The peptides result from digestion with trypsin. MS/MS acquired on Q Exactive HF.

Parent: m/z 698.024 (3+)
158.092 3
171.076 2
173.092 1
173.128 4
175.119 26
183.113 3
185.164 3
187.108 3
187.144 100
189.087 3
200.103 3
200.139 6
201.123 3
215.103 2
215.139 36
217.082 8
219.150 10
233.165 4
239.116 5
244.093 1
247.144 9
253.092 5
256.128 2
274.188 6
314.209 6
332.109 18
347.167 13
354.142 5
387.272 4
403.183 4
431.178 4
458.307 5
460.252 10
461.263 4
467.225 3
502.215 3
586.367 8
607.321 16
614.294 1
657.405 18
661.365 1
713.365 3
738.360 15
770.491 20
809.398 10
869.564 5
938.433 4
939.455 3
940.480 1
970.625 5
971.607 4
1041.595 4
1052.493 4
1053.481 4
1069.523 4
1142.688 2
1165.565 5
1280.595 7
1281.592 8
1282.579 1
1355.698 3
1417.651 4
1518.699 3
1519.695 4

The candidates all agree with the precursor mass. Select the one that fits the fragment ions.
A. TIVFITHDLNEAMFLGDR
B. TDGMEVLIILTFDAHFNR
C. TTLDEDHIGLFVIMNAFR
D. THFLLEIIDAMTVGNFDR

A fits best. Per candidate, the matched b and y ions number 15 for A, 2 for B, 1 for C and 2 for D.

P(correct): 0.99
Fragment matches:
m/z 158.092: y(1)-NH3
m/z 175.119: y(1)
m/z 187.144: a(2)
m/z 215.139: b(2)
m/z 219.150: internal VF-CO
m/z 239.116: internal TH
m/z 244.093: internal NE
m/z 247.144: internal VF
m/z 253.092: internal HD
m/z 314.209: b(3)
m/z 347.167: y(3)
m/z 354.142: internal THD
m/z 460.252: y(4)
m/z 467.225: internal ITHD
m/z 607.321: y(5)
m/z 657.405: b(6)-H2O
m/z 738.360: y(6)
m/z 809.398: y(7)
m/z 938.433: y(8)
m/z 939.455: y(16)++
m/z 1052.493: y(9)
m/z 1165.565: y(10)
m/z 1280.595: y(11)
m/z 1281.592: y(11) isotope
m/z 1417.651: y(12)
m/z 1518.699: y(13)
m/z 1519.695: y(13) isotope